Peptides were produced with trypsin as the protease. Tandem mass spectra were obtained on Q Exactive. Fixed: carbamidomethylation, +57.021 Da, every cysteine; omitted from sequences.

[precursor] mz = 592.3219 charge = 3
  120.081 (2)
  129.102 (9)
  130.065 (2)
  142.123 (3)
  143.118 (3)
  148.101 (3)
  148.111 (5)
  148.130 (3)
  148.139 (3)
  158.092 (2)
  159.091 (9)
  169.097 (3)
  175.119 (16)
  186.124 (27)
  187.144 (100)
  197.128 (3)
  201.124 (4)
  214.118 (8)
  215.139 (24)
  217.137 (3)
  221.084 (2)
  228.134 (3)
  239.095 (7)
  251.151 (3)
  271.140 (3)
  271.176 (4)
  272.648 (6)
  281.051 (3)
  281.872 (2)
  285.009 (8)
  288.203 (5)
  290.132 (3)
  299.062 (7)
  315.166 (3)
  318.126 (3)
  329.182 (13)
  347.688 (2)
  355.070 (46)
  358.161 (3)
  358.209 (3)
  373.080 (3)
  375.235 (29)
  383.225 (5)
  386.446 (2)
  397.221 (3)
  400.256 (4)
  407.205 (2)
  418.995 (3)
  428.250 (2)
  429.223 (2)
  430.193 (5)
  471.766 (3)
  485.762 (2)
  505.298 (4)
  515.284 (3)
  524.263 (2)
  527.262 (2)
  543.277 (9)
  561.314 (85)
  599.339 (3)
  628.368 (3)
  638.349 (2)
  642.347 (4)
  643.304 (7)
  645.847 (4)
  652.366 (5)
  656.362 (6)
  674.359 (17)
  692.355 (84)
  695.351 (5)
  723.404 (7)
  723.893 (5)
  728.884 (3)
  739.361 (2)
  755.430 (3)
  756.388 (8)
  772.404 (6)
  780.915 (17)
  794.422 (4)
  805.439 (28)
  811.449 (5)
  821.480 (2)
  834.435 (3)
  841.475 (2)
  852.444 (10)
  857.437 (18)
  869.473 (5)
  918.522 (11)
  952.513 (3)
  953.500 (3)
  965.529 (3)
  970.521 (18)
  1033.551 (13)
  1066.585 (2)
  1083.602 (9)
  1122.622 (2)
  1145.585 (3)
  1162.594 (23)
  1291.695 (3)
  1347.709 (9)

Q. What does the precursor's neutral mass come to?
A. 1773.944 Da, which is the difference m/z − 1.00728 multiplied by 3.

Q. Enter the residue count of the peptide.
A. Its length is 15 residues.

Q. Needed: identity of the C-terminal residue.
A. R, that is, arginine.

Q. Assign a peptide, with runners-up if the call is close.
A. TLNVGKEDLLMWSIR [99%]

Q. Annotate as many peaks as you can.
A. 158.092 y1-NH3+ | 159.091 Imm-W | 175.119 y1+ | 186.124 int. GK | 187.144 a2+ | 197.128 b2-H2O+ | 201.124 int. SI | 214.118 int. NV | 215.139 b2+ | 228.134 int. LN | 271.140 int. NVG | 271.176 y2-NH3+ | 272.648 y4-NH3++ | 288.203 y2+ | 290.132 int. MW-CO | 315.166 int. GKE | 318.126 int. MW | 329.182 b3+ | 358.161 int. EDL | 358.209 y3-NH3+ | 375.235 y3+ | 400.256 a4+ | 428.250 b4+ | 429.223 b8++ | 430.193 int. GKED | 485.762 b9++ | 561.314 y4+ | 645.847 y10++ | 674.359 y11++ | 692.355 y5+ | 723.893 y12++ | 772.404 y13-NH3++ | 780.915 y13++ | 805.439 y6+ | 857.437 b8+ | 918.522 y7+ | 952.513 b9-H2O+ | 953.500 b9-NH3+ | 970.521 b9+ | 1033.551 y8+ | 1066.585 b10-NH3+ | 1083.602 b10+ | 1162.594 y9+ | 1347.709 y11+

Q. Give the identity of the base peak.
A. m/z 187.144 is due to a2+, that is, the first 2 residues (TL), charge 1+, minus CO.

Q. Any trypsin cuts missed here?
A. 1 found, after K6.